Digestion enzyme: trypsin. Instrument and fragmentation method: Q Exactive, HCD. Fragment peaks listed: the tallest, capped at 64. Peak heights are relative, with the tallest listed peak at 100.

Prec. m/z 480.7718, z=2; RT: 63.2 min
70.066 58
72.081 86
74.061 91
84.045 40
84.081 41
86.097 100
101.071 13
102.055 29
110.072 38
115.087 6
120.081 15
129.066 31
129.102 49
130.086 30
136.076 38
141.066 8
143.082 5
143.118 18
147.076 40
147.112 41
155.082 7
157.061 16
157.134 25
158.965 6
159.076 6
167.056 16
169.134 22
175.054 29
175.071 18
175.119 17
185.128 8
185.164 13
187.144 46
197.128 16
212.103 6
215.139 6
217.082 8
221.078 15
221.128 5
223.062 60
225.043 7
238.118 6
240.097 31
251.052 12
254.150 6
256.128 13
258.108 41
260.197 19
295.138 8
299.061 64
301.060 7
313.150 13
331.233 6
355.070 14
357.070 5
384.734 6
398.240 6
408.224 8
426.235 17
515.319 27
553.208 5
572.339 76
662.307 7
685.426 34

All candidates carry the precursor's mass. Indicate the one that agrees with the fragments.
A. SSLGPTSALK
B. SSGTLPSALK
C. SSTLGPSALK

C, that is, SSTLGPSALK. The counts of b and y ions that match are 4 for A, 5 for B and 7 for C.

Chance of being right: 99%
Fragment matches: 70.066 -> imm. P, 74.061 -> imm. T, 84.081 -> imm. K-NH3, 86.097 -> imm. L/I, 129.102 -> y1-H2O, 130.086 -> y1-NH3, 147.076 -> a2, 147.112 -> y1, 157.061 -> b2-H2O, 175.071 -> b2, 238.118 -> internal-PSA-H2O, 256.128 -> internal-PSA, 258.108 -> b3-H2O, 260.197 -> y2, 313.150 -> internal-GPSA, 331.233 -> y3, 384.734 -> y8-H2O^2+, 515.319 -> y5, 572.339 -> y6, 685.426 -> y7